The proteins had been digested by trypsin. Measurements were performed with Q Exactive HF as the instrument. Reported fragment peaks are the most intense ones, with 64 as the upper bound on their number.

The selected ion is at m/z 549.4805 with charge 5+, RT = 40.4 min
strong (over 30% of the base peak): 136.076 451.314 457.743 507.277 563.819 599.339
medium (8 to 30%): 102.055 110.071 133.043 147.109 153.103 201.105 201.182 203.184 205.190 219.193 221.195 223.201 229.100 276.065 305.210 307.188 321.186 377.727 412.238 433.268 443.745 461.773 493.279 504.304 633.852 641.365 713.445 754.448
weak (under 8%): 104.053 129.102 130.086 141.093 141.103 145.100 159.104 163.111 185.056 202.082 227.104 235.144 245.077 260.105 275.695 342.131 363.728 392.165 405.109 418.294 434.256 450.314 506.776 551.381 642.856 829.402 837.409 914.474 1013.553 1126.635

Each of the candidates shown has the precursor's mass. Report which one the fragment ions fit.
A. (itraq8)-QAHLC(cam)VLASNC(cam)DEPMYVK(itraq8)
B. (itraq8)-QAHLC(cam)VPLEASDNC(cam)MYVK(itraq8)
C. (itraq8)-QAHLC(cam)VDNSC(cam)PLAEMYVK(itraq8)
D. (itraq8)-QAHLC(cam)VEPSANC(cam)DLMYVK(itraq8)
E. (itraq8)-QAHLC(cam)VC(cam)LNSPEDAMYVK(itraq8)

Option A. The b and y ion matches total 18 for A, 13 for B, 13 for C, 13 for D and 13 for E.

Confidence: 99%
Fragment assignments:
immonium E	102.055
immonium M	104.053
immonium H	110.071
immonium C(cam)	133.043
immonium Y	136.076
internal-PM-CO	201.105
internal-SN	202.082
internal-EP	227.104
internal-PM	229.100
internal-DE	245.077
internal-C(cam)V	260.105
y(2)++	275.695
internal-C(cam)D	276.065
tag ion	305.210
b(3)++	321.186
internal-DEP	342.131
b(4)++	377.727
internal-PMY	392.165
internal-C(cam)DE	405.109
b(1)+	433.268
y(1)+	451.314
b(5)++	457.743
b(2)+	504.304
b(6)++	507.277
b(7)++	563.819
b(8)++	599.339
b(9)-H2O++	633.852
b(3)+	641.365
b(9)++	642.856
y(3)+	713.445
b(4)+	754.448
b(12)++	837.409
b(5)+	914.474
b(6)+	1013.553
b(7)+	1126.635